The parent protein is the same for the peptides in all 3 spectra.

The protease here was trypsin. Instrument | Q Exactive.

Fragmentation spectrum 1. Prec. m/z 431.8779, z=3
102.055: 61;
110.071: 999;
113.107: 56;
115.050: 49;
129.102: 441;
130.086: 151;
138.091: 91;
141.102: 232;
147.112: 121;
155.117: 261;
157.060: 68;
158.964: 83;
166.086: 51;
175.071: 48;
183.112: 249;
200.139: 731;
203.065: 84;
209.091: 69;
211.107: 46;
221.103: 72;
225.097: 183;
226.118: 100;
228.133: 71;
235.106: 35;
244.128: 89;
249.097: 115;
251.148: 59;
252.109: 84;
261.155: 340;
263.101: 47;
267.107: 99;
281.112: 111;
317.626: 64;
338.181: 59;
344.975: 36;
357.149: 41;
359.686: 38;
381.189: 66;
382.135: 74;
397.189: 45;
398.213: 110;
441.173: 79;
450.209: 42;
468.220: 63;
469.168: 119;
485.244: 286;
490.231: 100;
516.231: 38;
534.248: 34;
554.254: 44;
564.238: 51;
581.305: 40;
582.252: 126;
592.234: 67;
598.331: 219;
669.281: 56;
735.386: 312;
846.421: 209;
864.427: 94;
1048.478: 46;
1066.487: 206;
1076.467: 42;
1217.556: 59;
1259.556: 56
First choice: NLSDEHLSHNK (prob. 0.99)
Marked peaks: 110.071: immonium H, 200.139: a2, 129.102: y1-H2O, 261.155: y2, 735.386: y6, 485.244: y4, 598.331: y5, 846.421: y7-H2O, 1066.487: y9, 225.097: internal-SH, 130.086: y1-NH3, 147.112: y1, 469.168: internal-SDEH, 249.097: internal-EH-H2O, 398.213: y3, 490.231: y8++, 267.107: internal-EH, 864.427: y7, 244.128: y2-NH3, 203.065: internal-SD, 252.109: internal-HN, 382.135: internal-DEH, 228.133: b2, 381.189: y3-NH3, 468.220: y4-NH3, 102.055: immonium E, 338.181: internal-HLS, 251.148: internal-HL, 175.071: internal-SD-CO, 211.107: b2-NH3, 1048.478: y9-H2O, 581.305: y5-NH3, 359.686: y6-NH3++

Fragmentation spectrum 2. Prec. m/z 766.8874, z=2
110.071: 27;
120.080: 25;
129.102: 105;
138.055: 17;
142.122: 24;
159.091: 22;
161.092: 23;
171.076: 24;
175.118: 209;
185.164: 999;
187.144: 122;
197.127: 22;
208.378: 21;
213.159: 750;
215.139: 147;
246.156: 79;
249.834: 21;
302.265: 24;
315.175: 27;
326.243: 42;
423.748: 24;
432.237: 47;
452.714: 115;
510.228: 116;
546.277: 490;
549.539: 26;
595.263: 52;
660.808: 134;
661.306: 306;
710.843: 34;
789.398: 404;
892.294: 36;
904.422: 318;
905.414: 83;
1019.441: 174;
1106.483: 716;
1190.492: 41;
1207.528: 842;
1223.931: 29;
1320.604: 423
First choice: LVLTSDDKDNWAR (prob. 0.99)
Marked peaks: 185.164: a2, 1207.528: y10, 213.159: b2, 1106.483: y9, 546.277: y4, 1320.604: y11, 789.398: y6, 904.422: y7, 661.306: y5, 175.118: y1, 1019.441: y8, 215.139: internal-LT, 660.808: y11++, 187.144: internal-LT-CO, 510.228: y8++, 452.714: y7++, 246.156: y2, 595.263: y10-H2O++, 432.237: y3, 326.243: b3, 1190.492: y10-NH3, 197.127: internal-LT-H2O, 159.091: immonium W

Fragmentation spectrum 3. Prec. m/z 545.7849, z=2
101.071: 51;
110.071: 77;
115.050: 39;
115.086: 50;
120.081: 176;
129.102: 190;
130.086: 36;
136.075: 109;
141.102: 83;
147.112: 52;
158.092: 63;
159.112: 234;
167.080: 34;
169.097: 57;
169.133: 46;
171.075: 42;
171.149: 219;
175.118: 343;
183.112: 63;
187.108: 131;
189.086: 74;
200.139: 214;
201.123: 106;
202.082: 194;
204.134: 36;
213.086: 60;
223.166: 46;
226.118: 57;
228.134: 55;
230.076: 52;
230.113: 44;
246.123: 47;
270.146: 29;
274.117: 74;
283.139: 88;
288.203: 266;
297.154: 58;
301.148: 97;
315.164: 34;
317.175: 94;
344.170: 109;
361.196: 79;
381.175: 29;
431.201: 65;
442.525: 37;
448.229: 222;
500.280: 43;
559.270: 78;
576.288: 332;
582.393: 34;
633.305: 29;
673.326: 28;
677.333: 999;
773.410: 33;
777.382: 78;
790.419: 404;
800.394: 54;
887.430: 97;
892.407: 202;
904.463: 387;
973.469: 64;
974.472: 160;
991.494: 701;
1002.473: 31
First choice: VSNLTQSWR (prob. 0.99)
Marked peaks: 677.333: y5, 991.494: y8, 790.419: y6, 904.463: y7, 175.118: y1, 576.288: y4, 159.112: a2, 448.229: y3, 200.139: internal-NL-CO, 202.082: internal-SN, 974.472: y8-NH3, 187.108: b2, 344.170: y2-NH3, 887.430: y7-NH3, 301.148: b3, 283.139: b3-H2O, 361.196: y2, 274.117: internal-SW, 431.201: y3-NH3, 158.092: y1-NH3, 297.154: internal-SNL-H2O, 169.097: b2-H2O, 228.134: internal-NL, 101.071: immonium Q, 246.123: internal-SW-CO, 230.113: internal-TQ, 315.164: internal-SNL

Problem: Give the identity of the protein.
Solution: Transcription elongation factor GreA (greA, A0AA87NKW6, Treponema medium).

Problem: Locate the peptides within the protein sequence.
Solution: NLSDEHLSHNK (52-62), LVLTSDDKDNWAR (248-260), VSNLTQSWR (283-291).

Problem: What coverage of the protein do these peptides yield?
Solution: covered=33; length=892 residues; coverage=4%